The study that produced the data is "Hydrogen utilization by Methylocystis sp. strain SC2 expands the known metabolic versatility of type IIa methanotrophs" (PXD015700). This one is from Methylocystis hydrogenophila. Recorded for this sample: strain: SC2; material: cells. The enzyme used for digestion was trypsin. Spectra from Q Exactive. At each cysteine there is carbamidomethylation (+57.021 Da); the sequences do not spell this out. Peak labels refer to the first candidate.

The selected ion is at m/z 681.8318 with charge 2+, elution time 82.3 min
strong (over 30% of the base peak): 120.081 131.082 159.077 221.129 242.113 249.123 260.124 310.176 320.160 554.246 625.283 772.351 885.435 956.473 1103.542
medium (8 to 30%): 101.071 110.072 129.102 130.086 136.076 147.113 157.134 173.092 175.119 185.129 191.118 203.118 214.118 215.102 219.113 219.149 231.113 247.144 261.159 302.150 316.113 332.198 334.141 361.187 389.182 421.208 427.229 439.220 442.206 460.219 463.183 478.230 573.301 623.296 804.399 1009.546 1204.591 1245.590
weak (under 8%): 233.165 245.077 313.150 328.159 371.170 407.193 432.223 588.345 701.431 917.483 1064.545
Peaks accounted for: 956.47 = y8, 772.35 = y6, 885.44 = y7, 120.08 = imm F, 221.13 = TF-28 internal, 159.08 = b2, 131.08 = a2, 242.11 = b3-18, 625.28 = y5, 260.12 = b3, 1103.54 = y9, 310.18 = y2, 249.12 = TF internal, 320.16 = ATF internal, 554.25 = y4, 389.18 = b4-18, 147.11 = y1, 460.22 = b5-18, 421.21 = y3-18, 439.22 = y3, 302.15 = ATF-18 internal, 129.10 = y1-18, 1204.59 = y10, 219.11 = FA internal, 136.08 = imm Y, 332.20 = FAL internal, 130.09 = y1-17, 231.11 = TF-18 internal, 316.11 = ADE internal, 173.09 = AT internal, 478.23 = b5, 334.14 = FAD internal, 157.13 = AL-28 internal, 463.18 = FADE internal, 185.13 = AL internal, 191.12 = FA-28 internal, 261.16 = LF internal, 573.30 = b6-18, 245.08 = DE internal, 233.17 = LF-28 internal, 407.19 = b4
Assignment: SATFALFADEYK
How sure: 99%
Elemental formula: C64H91N13O20; Explained intensity: 84%; Order not fixed by the main ion series: S1-A2